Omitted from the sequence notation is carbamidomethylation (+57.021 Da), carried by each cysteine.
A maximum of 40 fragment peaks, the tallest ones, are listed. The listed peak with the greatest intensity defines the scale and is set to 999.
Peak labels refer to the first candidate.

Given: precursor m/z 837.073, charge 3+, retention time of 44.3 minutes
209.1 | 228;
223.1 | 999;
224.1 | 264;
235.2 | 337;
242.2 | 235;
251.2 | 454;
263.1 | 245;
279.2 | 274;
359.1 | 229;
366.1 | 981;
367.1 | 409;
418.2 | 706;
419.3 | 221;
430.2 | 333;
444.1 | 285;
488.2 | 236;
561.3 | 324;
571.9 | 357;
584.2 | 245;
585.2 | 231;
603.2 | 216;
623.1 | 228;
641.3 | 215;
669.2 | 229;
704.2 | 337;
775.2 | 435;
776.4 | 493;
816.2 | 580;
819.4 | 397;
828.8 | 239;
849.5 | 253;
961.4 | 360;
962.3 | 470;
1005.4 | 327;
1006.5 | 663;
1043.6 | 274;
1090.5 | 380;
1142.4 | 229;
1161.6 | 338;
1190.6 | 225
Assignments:
y3 +GWR: 418.2
y8: 849.5
y10 +GV: 1005.4
y11 +H: 1142.4
y11 2+: 571.9
b4: 444.1
b6 +FI: 704.2
b8-H2O: 961.4
b10-NH3 or y20 2+: 1090.5
y3 iso1: 419.3
Possible peptides:
1. TRADFIQFGAM(+15.99)IHGVGGTTDGWR (confidence 90%)
Modifications: oxidation on M11
Formula: C110H165N33O33S
Monoisotopic mass: 2508.1968 Da
Cleavages seen: 6 of 22
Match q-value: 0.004
Species: Bacillus subtilis

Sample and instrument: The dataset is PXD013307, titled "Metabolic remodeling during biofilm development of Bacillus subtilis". The sample was sourced from Bacillus subtilis subsp. subtilis NCIB 3610 = ATCC 6051 = DSM 10. Proteolytic enzyme: trypsin. The fragmentation method was HCD. Fragment m/z values are accurate only to about 0.5.